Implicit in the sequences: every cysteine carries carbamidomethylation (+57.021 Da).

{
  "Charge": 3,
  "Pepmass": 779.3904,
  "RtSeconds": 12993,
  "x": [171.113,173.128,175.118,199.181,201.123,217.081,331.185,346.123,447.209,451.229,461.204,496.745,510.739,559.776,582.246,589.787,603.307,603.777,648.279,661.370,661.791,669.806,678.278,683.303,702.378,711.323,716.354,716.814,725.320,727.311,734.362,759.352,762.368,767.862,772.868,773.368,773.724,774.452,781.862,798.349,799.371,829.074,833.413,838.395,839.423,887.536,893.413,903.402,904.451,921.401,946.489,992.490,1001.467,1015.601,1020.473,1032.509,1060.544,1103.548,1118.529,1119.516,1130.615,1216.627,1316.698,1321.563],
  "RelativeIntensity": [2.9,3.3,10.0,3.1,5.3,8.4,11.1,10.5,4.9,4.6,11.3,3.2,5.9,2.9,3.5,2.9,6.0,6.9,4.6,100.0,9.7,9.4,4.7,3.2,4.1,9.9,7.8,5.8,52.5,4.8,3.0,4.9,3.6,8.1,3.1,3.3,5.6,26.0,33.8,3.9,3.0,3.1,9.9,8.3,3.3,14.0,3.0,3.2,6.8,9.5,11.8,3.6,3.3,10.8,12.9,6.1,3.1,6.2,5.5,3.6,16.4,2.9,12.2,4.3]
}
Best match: TDEVHTTHVWDQLIPIFER
Confidence in the match: 99%
Modifications: none
Mass error: -4.4 ppm
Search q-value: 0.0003
Stretches of unproven order: T1-D2, T7-H8, P15-I16, F17-E18
Peaks accounted for: 661.370 y5 | 725.320 b12(2+) | 781.862 b13(2+) | 774.452 y6 | 1130.615 y9 | 887.536 y7 | 1020.473 b9 | 1316.698 y10 | 946.489 y15(2+) | 461.204 b8(2+) | 331.185 y5(2+) | 346.123 b3 | 175.118 y1 | 921.401 b8 | 217.081 b2 | 838.395 b14(2+) | 603.777 b10(2+) | 510.739 b9(2+) | 716.814 b12-17(2+) | 451.229 y3 | 1321.563 b11 | 582.246 b5 | 683.303 b6 | 1060.544 y17(2+) | 893.413 a8

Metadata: Protease used: trypsin. The instrument was Q Exactive, and the fragmentation method was HCD.